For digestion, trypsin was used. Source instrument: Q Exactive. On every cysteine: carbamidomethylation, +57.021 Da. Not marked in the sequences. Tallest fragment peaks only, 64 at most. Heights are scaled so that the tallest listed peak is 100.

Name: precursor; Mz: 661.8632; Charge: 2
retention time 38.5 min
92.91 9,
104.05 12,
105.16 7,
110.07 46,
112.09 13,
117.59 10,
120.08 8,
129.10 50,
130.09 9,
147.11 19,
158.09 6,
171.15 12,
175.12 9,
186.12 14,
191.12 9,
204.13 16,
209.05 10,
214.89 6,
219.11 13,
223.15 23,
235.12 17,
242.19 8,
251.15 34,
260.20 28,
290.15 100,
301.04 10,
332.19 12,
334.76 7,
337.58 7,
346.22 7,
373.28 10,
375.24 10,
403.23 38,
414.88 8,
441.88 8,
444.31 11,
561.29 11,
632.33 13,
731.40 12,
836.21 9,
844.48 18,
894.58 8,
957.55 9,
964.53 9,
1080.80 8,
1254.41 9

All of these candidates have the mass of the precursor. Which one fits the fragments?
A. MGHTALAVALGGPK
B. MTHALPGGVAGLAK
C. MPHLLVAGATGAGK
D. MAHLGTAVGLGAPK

MPHLLVAGATGAGK (C).

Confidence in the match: almost certain
Labelled peaks:
147.11,y1+ +K
204.13,y2+ +G
332.19,y4+ +GA
561.29,y7+ +GAT
632.33,y8+ +A
731.40,y9+ +V
844.48,y10+ +L
957.55,y11+ +L
129.10,y1-H2O+
130.09,y1-NH3+
186.12,y2-H2O+
104.05,Imm-M
110.07,Imm-H